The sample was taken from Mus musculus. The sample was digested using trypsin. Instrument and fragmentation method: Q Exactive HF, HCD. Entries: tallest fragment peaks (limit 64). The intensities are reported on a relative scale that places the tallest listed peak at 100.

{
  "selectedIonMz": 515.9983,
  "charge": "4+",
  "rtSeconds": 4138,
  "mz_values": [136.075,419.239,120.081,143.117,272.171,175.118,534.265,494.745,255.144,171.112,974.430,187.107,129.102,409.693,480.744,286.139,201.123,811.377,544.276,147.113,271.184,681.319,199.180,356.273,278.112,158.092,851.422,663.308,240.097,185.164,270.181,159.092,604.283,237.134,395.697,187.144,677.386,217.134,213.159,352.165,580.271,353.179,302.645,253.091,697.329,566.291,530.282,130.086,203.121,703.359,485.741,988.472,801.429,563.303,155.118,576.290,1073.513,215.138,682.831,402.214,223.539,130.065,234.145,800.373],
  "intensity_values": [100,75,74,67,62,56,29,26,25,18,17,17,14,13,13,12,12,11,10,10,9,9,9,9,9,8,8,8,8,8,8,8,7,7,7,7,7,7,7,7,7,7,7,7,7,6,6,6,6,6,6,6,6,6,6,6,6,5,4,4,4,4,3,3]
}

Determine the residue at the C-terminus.
Arginine, written R.

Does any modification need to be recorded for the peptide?
No.

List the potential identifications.
GLDVHDITHVYNYDFPR
Match confidence: almost certain, 99%

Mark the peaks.
120.081 immonium F, 136.075 immonium Y, 143.117 a2, 158.092 y1-NH3, 171.112 b2, 175.118 y1, 187.144 int(IT-CO), 215.138 int(IT), 237.134 int(VH), 253.091 int(HD), 255.144 y2-NH3, 272.171 y2, 278.112 int(YN), 286.139 b3, 402.214 y3-NH3, 419.239 y3, 485.741 b9-H2O²⁺, 494.745 b9²⁺, 534.265 y4, 544.276 b10²⁺, 682.831 b12²⁺, 697.329 y5, 811.377 y6, 851.422 b8, 974.430 y7, 988.472 b9

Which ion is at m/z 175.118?
The ion observed at m/z 175.118 is y1. It represents the last residue (R), charge 1+.

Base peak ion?
The m/z 136.075 peak is immonium Y, meaning the immonium ion of tyrosine.

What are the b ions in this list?
b2, b3, b8, b9, b10 and b12.